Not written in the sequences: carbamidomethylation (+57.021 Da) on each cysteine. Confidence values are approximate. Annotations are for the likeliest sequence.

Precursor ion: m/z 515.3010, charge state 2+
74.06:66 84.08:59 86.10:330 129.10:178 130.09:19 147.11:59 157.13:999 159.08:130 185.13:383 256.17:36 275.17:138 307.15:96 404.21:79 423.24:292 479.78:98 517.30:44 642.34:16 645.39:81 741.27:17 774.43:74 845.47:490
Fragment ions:
| m/z | ion |
|---|---|
| 147.11 | y1 |
| 275.17 | y3 |
| 404.21 | y4 |
| 517.30 | y5 |
| 645.39 | y6 |
| 774.43 | y7 |
| 845.47 | y8 |
| 423.24 | y8^2 |
| 479.78 | y9^2 |
| 185.13 | b2 |
| 256.17 | b3 |
| 129.10 | y1-H2O |
| 130.09 | y1-NH3 |
| 157.13 | a2 |
| 84.08 | imm K-NH3 |
| 86.10 | imm L/I |
Proposed sequence: AIAEKIEAGK 0.99
Molecular formula: C45H80N12O15
Monoisotopic mass: 1028.5866 Da
Precursor mass error: +0.8 ppm
Explained intensity: 91%
Bond coverage: 8 of 9
Taxon: Pseudomonas putida
Precursor neutral mass: 1028.587 Da

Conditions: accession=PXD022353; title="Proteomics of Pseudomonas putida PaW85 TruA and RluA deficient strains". The biological source of the sample is Pseudomonas putida KT2440. Sample details: strain: PaW85 (KT2440 isogenic); material: whole cells; genotype: rluA deletion; medium: M9 glucose + casamino acids; time: mid-log phase. Protease for the digest: trypsin. Recorded on LTQ Orbitrap XL.